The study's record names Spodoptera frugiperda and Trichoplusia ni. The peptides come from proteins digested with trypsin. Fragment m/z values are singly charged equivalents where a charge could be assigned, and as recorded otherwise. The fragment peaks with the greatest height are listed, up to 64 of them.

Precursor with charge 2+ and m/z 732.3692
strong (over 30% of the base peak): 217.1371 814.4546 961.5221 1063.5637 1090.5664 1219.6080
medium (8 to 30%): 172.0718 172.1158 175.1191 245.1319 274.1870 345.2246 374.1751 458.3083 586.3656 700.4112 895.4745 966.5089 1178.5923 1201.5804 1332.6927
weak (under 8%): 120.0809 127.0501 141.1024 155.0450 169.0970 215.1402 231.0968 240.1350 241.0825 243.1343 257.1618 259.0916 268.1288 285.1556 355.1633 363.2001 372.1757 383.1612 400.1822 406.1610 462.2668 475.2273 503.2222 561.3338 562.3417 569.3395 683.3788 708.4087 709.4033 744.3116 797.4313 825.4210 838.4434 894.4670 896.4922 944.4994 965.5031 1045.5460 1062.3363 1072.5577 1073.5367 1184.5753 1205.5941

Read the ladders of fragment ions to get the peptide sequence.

The precursor, m/z 732.3692 with charge state 2+, has neutral mass 1462.724 Da.

y-ion series, C-terminus onward, starting at 19.018 (water plus a proton):
y1 175.1191: +156.1013 = R
y2 274.1870: +99.0679 = V
y3 345.2246: +71.0376 = A
y4 458.3083: +113.0837 = L/I
y5 586.3656: +128.0573 = Q
y6 700.4112: +114.0456 = N
y7 814.4546: +114.0434 = N
y8 961.5221: +147.0675 = F
y9 1090.5664: +129.0443 = E
y10 1219.6080: +129.0416 = E
y11 1332.6927: +113.0847 = L/I
From: last y ion; to: whole peptide (MH+); difference: 131.04 = M

The b ions, taken from the N-terminus, build up from a proton (1.007):
b2 245.1319: +244.1246 = a gap that fits F + P, or L/I + M (order open)
b3 374.1751: +129.0432 = E
b4 503.2222: +129.0471 = E

Calculated mass 1462.724 Da; matched peptide MLEEFNNQLAVR. These steps cannot tell L from I.

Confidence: 99%
Annotated peaks: 120.0809 = Imm-F, 175.1191 = y(1), 215.1402 = int(LE-CO), 217.1371 = a(2), 231.0968 = int(EE-CO), 241.0825 = int(EE-H2O), 243.1343 = int(LE), 245.1319 = b(2), 257.1618 = y(2)-NH3, 259.0916 = int(EE), 274.1870 = y(2), 345.2246 = y(3), 372.1757 = int(LEE), 374.1751 = b(3), 406.1610 = int(EEF), 458.3083 = y(4), 503.2222 = b(4), 569.3395 = y(5)-NH3, 586.3656 = y(5), 683.3788 = y(6)-NH3, 700.4112 = y(6), 797.4313 = y(7)-NH3, 814.4546 = y(7), 944.4994 = y(8)-NH3, 961.5221 = y(8), 1072.5577 = y(9)-H2O, 1073.5367 = y(9)-NH3, 1090.5664 = y(9), 1219.6080 = y(10), 1332.6927 = y(11)